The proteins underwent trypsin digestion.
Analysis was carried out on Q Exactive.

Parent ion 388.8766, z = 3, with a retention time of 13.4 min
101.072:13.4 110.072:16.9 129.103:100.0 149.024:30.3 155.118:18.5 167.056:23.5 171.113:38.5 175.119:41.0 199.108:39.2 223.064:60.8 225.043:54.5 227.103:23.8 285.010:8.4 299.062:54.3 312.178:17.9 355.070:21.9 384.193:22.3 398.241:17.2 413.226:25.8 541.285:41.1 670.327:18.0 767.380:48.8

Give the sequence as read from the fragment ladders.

For the precursor at m/z 388.8766 in charge state 3+, the neutral mass is 1163.608 Da.

y series, C-terminal end first, starting from the mass of water plus a proton (19.018):
y1 175.119: +156.101 = R
y2 312.178: +137.059 = H
y3 413.226: +101.048 = T
y4 541.285: +128.059 = Q
y5 670.327: +129.042 = E
y6 767.380: +97.053 = P
End of the y ladder to MH+: 397.24 = residues left unassigned

Reading, N- to C-terminus: [gap 397.24]PEQTHR (unresolved stretches are given as masses).

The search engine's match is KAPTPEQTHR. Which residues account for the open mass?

KAPT weighs 397.233, for the gap of 397.24.
Total: 1163.605 Da calculated, 1163.608 Da from the precursor.

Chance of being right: 99%
Labelled peaks:
imm(Q)	101.072
imm(H)	110.072
y1	175.119
y2	312.178
y6²⁺	384.193
b4	398.241
y3	413.226
y4	541.285
y5	670.327
y6	767.380